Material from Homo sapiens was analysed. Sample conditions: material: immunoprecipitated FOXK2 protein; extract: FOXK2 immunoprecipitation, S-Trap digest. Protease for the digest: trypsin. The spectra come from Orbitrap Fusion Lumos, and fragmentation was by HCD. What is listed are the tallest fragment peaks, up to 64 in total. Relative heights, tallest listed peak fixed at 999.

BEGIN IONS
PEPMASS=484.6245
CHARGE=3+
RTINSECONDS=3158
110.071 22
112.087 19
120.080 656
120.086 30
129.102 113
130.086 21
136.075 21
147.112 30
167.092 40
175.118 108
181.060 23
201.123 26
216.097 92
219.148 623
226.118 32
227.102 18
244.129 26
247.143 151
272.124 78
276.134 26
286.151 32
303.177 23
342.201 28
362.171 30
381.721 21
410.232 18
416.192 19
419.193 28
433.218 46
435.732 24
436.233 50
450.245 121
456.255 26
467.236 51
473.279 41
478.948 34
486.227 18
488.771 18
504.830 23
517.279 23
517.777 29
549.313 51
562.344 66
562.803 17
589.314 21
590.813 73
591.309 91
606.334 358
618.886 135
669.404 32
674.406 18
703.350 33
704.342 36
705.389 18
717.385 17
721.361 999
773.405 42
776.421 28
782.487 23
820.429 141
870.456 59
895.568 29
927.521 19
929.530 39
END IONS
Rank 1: SQLDIIIH[Carbamidomethyl]SLKK - 30% / SQLDIIIHSLK[Carbamidomethyl]K - 5%
The site of the modification is ambiguous.
Labelled peaks, taking the likeliest candidate:
- imm H, 110.071
- y_1-H2O+, 129.102
- y_1-NH3+, 130.086
- y_1+, 147.112
- b_2+, 216.097
- parent-NH3+++, 478.948
- y_8++, 504.830
- y_9++, 562.344
- y_10++, 618.886
- y_5+, 669.404
- y_11-NH3++, 674.406
- y_6+, 782.487
- y_7+, 895.568